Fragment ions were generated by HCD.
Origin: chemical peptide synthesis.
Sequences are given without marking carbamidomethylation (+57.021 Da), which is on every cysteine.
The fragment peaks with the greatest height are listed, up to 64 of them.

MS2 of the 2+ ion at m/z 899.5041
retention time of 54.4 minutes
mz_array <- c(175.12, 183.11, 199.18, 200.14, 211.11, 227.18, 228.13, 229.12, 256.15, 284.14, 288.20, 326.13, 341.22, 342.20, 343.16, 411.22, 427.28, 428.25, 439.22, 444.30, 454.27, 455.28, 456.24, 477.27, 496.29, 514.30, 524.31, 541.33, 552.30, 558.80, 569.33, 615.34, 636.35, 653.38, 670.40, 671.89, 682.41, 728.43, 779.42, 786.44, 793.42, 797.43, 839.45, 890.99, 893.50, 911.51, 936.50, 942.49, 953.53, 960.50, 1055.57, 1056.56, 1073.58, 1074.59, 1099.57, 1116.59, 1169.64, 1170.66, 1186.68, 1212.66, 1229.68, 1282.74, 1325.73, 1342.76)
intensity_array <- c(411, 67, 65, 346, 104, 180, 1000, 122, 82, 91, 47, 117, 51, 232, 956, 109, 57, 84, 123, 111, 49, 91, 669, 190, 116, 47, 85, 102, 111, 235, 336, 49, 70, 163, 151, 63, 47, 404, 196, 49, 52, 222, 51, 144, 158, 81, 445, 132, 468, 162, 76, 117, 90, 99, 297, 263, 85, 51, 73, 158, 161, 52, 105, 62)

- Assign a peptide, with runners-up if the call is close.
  {"NLDLLIYPWPELRR": "secure"}

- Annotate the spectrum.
  y1 = 175.12 | y3 = 444.30 | y5 = 670.40 | y7 = 953.53 | y7++ = 477.27 | y8 = 1116.59 | y8++ = 558.80 | y9 = 1229.68 | y9++ = 615.34 | y10 = 1342.76 | y10++ = 671.89 | y11++ = 728.43 | b2 = 228.13 | b3 = 343.16 | b4 = 456.24 | b5 = 569.33 | b6 = 682.41 | y5-NH3 = 653.38 | y6-NH3 = 839.45 | y7-NH3 = 936.50 | y8-NH3 = 1099.57 | y9-NH3 = 1212.66 | y10-NH3 = 1325.73 | b2-NH3 = 211.11 | b3-NH3 = 326.13 | b4-NH3 = 439.22 | b5-NH3 = 552.30 | a2 = 200.14 | a4 = 428.25 | a5 = 541.33 | parent-NH3++ = 890.99 | LL-CO internal = 199.18 | LL internal = 227.18 | LD internal = 229.12 | PW-CO internal = 256.15 | PW internal = 284.14 | LDL internal = 342.20 | LDLL internal = 455.28 | PELR internal = 496.29 | PWPELR internal = 779.42

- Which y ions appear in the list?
  y1, y3, y5, y7, y8, y9, y10 and y11.

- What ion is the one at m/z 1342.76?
  m/z 1342.76 is identified as y10, representing the last 10 residues (LIYPWPELRR), charge 1+.

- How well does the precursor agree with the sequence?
  Referenced to the computed m/z of 899.5041, the error is -0.1 ppm.